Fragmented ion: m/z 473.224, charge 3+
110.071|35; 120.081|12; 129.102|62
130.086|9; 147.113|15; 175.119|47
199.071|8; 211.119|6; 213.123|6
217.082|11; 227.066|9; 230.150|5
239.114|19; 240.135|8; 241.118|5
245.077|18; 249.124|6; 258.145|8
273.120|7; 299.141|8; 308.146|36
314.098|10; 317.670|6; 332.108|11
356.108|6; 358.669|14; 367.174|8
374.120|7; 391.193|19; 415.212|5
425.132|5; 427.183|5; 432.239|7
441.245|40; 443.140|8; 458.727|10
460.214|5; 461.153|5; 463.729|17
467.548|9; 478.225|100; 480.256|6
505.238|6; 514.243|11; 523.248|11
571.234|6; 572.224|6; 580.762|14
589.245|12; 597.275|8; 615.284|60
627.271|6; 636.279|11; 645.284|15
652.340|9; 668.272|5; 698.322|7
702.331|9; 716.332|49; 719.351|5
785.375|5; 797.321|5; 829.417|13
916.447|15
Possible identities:
#1 KEN(+0.98)ESLTHSTDR, probability 0.99
Molecular formula: C56H92N18O25
Intensity explained: 74%
Neutral mass: 1416.650 Da
Order not fixed by the main ion series: T10-D11
Peaks accounted for: [(110.071, "Imm-H"), (175.119, "y1"), (199.071, "int ES-18"), (211.119, "int TH-28"), (217.082, "int ES"), (227.066, "int EN(+0.98)-18"), (230.150, "a2"), (239.114, "int TH"), (240.135, "b2-18"), (241.118, "b2-17"), (245.077, "int EN(+0.98)"), (258.145, "b2"), (273.120, "y2-17"), (299.141, "y5-18^2"), (308.146, "y5^2"), (314.098, "int N(+0.98)ES-18"), (332.108, "int N(+0.98)ES"), (356.108, "int EN(+0.98)E-18"), (358.669, "y6^2"), (374.120, "int EN(+0.98)E"), (391.193, "y3"), (415.212, "y7^2"), (458.727, "y8^2"), (460.214, "y4-18"), (461.153, "int EN(+0.98)ES"), (467.548, "p-17^3"), (478.225, "y4"), (505.238, "b9-18^2"), (514.243, "b9^2"), (523.248, "y9^2"), (571.234, "b5-18"), (572.224, "b5-17"), (580.762, "y10^2"), (589.245, "b5"), (597.275, "y5-18"), (615.284, "y5"), (636.279, "y11-18^2"), (645.284, "y11^2"), (698.322, "y6-18"), (702.331, "b6"), (716.332, "y6"), (785.375, "b7-18"), (829.417, "y7"), (916.447, "y8")]

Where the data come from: The sample material stems from Homo sapiens. Conditions of this sample: clinical group: histologically normal; time: adult; material: urinary bladder; extract: SDS-PAGE gel protein fractionation; method: gel fractionation, LTQ Orbitrap Elite; fraction: 10. Proteins were subjected to digestion with trypsin. Fragmentation technique: HCD.